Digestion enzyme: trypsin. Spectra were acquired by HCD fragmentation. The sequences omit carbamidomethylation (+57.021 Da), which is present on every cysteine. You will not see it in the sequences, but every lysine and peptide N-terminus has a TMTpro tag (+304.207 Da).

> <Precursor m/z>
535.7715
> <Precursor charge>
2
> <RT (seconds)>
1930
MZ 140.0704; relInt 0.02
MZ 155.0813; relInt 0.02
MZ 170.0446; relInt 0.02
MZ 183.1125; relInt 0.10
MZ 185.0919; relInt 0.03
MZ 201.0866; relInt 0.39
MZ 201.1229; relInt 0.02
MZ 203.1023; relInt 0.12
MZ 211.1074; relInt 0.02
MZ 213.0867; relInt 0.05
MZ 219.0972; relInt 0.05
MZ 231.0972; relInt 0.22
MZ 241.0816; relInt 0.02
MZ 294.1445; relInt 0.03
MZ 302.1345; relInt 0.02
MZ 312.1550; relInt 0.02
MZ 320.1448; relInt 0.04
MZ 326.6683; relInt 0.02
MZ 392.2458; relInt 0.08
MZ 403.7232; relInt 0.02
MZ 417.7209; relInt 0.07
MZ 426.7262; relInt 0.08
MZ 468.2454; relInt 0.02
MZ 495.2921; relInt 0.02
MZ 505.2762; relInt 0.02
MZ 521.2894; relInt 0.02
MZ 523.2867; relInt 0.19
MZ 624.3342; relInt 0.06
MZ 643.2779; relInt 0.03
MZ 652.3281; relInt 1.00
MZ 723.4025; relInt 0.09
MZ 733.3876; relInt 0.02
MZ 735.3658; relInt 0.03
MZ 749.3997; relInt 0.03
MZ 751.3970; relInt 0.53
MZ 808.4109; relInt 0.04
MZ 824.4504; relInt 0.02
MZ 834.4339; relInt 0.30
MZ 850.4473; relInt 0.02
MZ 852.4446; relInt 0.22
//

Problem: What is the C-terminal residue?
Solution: A (alanine).

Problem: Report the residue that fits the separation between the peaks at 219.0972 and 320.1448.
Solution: Measured gap 101.0476 versus residue mass 101.0477: a match to threonine (T).

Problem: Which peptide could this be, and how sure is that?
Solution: SMEVTEA - confident

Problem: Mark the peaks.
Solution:
183.1125,VT-H2O internal
201.0866,y2-H2O
201.1229,VT internal
203.1023,TE-CO internal
213.0867,TE-H2O internal
219.0972,y2
231.0972,TE internal
302.1345,y3-H2O
320.1448,y3
392.2458,b1
495.2921,a2
505.2762,b2-H2O
523.2867,b2
624.3342,a3
652.3281,b3
723.4025,a4
733.3876,b4-H2O
751.3970,b4
824.4504,a5
834.4339,b5-H2O
852.4446,b5

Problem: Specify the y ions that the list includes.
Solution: y2 and y3.

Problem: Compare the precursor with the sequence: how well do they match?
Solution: The calculated value is m/z 535.7716, and the resulting error is -0.2 ppm.

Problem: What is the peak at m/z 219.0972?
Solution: Ion y2 is the peak at m/z 219.0972: the last 2 residues (EA), charge 1+.